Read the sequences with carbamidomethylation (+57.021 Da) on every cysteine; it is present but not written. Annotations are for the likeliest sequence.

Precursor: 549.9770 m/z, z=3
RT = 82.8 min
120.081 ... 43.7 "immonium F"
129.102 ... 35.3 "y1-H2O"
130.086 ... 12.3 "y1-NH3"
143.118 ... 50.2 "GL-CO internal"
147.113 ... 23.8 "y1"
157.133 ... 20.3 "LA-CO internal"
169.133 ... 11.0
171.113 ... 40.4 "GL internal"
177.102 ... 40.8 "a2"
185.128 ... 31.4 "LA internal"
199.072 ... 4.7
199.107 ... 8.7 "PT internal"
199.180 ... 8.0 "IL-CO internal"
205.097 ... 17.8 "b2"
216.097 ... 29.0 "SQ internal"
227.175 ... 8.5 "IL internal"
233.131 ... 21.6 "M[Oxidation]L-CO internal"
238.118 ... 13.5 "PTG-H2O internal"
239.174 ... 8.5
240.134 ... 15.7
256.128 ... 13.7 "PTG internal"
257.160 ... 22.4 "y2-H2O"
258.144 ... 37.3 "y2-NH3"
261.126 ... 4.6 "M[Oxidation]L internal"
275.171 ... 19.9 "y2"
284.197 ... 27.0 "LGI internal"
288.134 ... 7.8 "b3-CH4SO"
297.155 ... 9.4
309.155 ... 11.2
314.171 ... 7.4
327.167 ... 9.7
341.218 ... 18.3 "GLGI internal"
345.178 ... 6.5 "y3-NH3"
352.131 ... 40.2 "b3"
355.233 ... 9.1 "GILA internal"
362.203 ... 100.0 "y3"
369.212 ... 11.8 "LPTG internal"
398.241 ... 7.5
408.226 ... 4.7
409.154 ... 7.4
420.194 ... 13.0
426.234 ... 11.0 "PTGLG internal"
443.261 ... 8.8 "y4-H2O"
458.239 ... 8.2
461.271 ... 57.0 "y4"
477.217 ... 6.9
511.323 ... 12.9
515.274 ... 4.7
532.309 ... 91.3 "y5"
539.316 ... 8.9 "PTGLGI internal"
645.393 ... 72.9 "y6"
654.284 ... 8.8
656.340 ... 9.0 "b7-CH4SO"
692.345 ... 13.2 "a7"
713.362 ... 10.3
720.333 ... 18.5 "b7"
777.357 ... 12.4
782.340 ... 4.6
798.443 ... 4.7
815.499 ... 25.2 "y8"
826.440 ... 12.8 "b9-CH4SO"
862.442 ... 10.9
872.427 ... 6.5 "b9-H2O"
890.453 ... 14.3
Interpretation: GFM[Oxidation]LPTGLGILAVSQK
P(correct): 99%
Molecular formula: C75H126N18O21S
Monoisotopic mass: 1646.9066 Da
Precursor error: +1.6 ppm
Share of listed intensity explained: 84%
Cleavages seen: 10 of 15
Stretches of unproven order: G1-F2, L4-G7, G9-I10

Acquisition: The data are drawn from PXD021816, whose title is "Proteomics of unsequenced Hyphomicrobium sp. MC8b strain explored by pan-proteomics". Species sampled: Hyphomicrobium sp. MC8b. Sample details: strain: MC8b; material: cells; medium: mineral minimal medium; time: exponential phase; genome: PRJEB40967. Digestion protease: trypsin. Spectrometer: Q Exactive HF.